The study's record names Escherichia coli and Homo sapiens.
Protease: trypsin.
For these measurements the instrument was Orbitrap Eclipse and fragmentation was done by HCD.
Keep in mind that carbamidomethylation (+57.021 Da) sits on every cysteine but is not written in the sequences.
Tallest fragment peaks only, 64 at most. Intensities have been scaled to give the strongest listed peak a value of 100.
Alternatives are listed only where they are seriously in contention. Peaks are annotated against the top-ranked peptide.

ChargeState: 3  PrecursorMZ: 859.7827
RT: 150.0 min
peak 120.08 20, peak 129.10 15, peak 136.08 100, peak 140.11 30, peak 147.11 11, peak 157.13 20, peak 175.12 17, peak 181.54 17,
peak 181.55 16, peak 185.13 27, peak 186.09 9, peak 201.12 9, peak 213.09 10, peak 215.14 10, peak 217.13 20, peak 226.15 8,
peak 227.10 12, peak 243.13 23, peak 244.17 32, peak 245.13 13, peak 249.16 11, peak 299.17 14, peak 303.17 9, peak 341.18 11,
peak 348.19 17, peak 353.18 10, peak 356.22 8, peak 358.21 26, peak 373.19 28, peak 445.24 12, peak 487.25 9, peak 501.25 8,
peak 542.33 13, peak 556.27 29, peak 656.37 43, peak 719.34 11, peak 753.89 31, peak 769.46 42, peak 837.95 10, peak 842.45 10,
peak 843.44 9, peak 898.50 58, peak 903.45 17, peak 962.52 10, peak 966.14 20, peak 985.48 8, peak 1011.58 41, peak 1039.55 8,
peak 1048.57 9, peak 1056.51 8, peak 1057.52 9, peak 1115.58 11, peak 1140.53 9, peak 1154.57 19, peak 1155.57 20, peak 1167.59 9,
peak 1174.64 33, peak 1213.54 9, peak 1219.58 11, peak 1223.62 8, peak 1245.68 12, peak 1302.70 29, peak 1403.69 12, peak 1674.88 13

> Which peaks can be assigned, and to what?
147.11 (y1 +K); 244.17 (y2 +P); 358.21 (y3 +N); 542.33 (y4 +K(prop)); 656.37 (y5 +N); 769.46 (y6 +I); 898.50 (y7 +E); 1011.58 (y8 +L); 1174.64 (y9 +Y); 1245.68 (y10 +A); 1302.70 (y11 +G); 1674.88 (y14 +PFQ); 837.95 (y14^2+); 1115.58 (y20^2+); 185.13 (b2 +AL); 348.19 (b3 +Y); 445.24 (b4 +P); 903.45 (b9); 1403.69 (b14); 1167.59 (b21^2+); 129.10 (y1-H2O); 226.15 (y2-H2O); 341.18 (y3-NH3); 157.13 (a2); 186.09 (int. GQ); 215.14 (int. LE-CO); 217.13 (int. PF-CO); 243.13 (int. LE); 245.13 (int. PF); 299.17 (int. NK(prop)); 356.22 (int. LEI); 373.19 (int. QPF); 501.25 (int. QPFQ); 556.27 (int. PSSVGQ); 120.08 (F immonium); 136.08 (Y immonium)

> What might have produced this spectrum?
* ALYPSSVGQPFQGAYLEINK(prop)NPK	highly likely, 90%

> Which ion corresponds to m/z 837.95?
The annotation at m/z 837.95 is y14^2+, which stands for the last 14 residues (PFQGAYLEINKNPK), charge 2+.